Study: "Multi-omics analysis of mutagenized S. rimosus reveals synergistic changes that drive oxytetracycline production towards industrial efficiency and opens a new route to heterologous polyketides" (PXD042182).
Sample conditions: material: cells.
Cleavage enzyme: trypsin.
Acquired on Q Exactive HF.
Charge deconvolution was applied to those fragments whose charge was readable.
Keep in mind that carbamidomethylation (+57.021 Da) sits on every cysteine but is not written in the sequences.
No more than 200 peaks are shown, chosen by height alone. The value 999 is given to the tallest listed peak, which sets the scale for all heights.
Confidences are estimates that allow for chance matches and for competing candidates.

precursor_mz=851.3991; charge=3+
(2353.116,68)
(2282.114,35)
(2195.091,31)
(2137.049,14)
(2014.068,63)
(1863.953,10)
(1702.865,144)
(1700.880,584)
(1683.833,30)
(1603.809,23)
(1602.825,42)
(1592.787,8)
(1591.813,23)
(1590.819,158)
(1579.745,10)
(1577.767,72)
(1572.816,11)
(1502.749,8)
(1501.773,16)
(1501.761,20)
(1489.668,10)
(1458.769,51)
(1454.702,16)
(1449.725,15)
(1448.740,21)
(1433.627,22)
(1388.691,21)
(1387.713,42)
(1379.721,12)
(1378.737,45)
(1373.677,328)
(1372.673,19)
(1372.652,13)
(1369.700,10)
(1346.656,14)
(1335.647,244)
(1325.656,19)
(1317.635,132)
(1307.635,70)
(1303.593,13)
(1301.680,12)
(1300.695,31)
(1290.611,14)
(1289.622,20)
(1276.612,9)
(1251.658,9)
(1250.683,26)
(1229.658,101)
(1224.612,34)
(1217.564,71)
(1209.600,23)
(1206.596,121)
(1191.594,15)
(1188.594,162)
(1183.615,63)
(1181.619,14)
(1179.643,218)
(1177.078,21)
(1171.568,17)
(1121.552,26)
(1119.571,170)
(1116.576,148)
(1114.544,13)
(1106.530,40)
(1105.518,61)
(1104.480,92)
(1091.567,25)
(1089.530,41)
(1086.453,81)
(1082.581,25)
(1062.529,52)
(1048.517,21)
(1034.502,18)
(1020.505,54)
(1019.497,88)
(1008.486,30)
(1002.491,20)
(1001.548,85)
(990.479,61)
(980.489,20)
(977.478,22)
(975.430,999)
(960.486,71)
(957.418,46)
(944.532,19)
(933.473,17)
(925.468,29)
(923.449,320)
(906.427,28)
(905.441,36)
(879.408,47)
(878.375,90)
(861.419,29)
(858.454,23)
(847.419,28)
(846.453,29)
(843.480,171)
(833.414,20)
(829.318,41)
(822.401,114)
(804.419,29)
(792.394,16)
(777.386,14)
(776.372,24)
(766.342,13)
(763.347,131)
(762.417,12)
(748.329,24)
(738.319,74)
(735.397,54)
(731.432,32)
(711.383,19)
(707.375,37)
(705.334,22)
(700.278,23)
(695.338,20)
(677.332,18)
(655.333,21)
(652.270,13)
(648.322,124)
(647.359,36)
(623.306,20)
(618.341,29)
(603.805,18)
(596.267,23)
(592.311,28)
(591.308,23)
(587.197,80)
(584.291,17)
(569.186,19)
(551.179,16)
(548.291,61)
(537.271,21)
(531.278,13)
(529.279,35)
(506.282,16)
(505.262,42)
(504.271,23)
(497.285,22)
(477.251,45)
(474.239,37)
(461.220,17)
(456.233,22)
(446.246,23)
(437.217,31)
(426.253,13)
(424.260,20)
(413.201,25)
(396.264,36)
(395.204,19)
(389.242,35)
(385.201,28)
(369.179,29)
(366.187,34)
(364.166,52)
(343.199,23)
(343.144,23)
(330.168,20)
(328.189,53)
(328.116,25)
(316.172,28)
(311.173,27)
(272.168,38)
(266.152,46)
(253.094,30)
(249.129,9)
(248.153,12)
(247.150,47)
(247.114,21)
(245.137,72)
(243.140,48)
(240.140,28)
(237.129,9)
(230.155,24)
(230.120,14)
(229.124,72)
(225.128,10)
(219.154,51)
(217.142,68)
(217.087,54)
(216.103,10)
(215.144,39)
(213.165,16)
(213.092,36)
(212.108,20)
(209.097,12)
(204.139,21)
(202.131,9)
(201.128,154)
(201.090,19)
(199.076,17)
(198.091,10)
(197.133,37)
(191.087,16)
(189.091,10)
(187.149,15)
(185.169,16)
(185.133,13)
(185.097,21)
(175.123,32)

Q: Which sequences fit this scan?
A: DLVLEHDTPVSELEPDDGSDLEK (very high)

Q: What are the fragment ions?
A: y9 975.430 | b8 923.449 | b12 1335.647 | b10 1119.571 | b11-H2O 1188.594 | b12-H2O 1317.635 | y7 763.347 | y6 648.322 | b11 1206.596 | b7 822.401 | y10 1104.480 | y8 878.375 | y10-H2O 1086.453 | int. PDDGSD 587.197 | b14 1577.767 | y11 1217.564 | b3 328.189 | y9-H2O 957.418 | b6 707.375 | b8-H2O 905.441 | y3 389.242 | int. PDD 328.116 | int. DTPV 413.201 | y4 504.271 | y13 1433.627 | int. PVSELE 655.333 | b13 1448.740 | b9-H2O 1002.491 | int. SEL 330.168 | b11^2 603.805

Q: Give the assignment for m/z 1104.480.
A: m/z 1104.480 is labelled y10, which refers to the last 10 residues (EPDDGSDLEK), charge 1+.